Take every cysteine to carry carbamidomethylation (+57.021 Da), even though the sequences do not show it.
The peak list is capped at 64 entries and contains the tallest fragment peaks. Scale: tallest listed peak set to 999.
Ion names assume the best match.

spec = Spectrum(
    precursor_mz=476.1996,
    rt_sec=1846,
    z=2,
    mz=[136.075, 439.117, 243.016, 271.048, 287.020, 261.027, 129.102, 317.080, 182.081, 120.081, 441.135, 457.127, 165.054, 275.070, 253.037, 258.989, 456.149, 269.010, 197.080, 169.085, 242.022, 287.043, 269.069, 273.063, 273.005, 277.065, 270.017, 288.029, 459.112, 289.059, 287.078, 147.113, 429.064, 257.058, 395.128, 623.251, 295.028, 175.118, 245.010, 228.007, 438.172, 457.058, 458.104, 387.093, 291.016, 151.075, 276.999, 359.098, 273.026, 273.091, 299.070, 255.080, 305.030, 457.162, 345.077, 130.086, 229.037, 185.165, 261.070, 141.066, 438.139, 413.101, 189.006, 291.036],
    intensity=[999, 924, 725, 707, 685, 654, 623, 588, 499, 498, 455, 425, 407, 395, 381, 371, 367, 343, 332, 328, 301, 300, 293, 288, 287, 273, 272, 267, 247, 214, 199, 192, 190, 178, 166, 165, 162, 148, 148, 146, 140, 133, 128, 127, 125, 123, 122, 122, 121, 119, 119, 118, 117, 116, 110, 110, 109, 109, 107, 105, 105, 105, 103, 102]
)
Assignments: 182.081: y1, 438.172: b4, 623.251: b6, 120.081: Imm-F, 136.075: Imm-Y
Interpretation: ANDHQGFY, 0.60
Precursor neutral mass: 950.385 Da

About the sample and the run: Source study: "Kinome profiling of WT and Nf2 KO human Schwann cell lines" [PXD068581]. Organism(s): Homo sapiens. Kinome profiling of an immortalized human Schwann cell line (02.3 2lambda) comparing a control line with three NF2 knockout clones generated by CRISPR-Cas9, to find kinases altered by NF2 loss in schwannoma models. Kinases were enriched by multiplexed inhibitor beads and measured by LC-MS/MS. Sample conditions: strain: hTERT ipn02.3 2lambda Schwann cell line; material: cultured Schwann cells; genotype: NF2 knockout; clone: NF2 knockout clone 3; medium: DMEM with 10% fetal bovine serum; extract: multiplexed kinase inhibitor bead (MIB) enrichment. Proteins were cut into peptides with trypsin. Acquired on Q Exactive HF with HCD.